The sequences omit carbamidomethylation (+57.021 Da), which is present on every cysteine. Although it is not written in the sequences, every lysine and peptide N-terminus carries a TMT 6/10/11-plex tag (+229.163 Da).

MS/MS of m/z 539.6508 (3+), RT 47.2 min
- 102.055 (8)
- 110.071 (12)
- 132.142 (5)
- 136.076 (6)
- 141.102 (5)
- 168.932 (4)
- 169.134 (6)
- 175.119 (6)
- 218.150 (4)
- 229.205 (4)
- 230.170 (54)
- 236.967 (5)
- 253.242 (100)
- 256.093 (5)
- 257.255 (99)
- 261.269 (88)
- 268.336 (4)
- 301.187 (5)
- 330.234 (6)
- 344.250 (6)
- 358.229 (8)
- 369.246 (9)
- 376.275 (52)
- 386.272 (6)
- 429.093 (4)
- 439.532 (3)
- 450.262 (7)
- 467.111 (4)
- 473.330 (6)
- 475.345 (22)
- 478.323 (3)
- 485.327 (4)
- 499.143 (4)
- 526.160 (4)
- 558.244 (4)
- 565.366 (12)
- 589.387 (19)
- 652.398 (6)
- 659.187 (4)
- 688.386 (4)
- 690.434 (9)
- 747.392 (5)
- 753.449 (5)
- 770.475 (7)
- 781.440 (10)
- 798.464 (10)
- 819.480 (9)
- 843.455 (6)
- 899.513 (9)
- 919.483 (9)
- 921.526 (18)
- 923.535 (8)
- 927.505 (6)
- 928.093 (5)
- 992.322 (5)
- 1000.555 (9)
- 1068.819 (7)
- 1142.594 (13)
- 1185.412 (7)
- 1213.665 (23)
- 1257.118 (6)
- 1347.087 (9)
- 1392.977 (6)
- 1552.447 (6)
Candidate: RPVSEETNVK
Confidence: confident, 99%
Mods: only the fixed ones; Chemical formula: C64[13C]8H123N17[15N]2O22; Error: +0.4 ppm; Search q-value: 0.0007; Protein's organism: Mytilus galloprovincialis; Precursor neutral mass: 1615.931 Da; Order taken from the database: P2-E5
What each peak is:
102.055,imm E
230.170,tag ion
376.275,y1
386.272,b1
475.345,y2
565.366,b3-NH3
589.387,y3
652.398,b4-NH3
690.434,y4
770.475,a5
781.440,b5-NH3
798.464,b5
819.480,y5
899.513,a6
927.505,b6
1142.594,b8
1213.665,y9-H2O

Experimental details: Derived from Mytilus galloprovincialis. Conditions of this sample: run type: fraction series; material: gills; mixed conditions: control, solvent control (acetone) and TDCPP 10 µg/L at 7 and 28 days; extract: high pH reversed-phase peptide fraction; fraction: fraction 4. Enzymatic digestion was performed using trypsin. Instrument = LTQ Orbitrap Elite.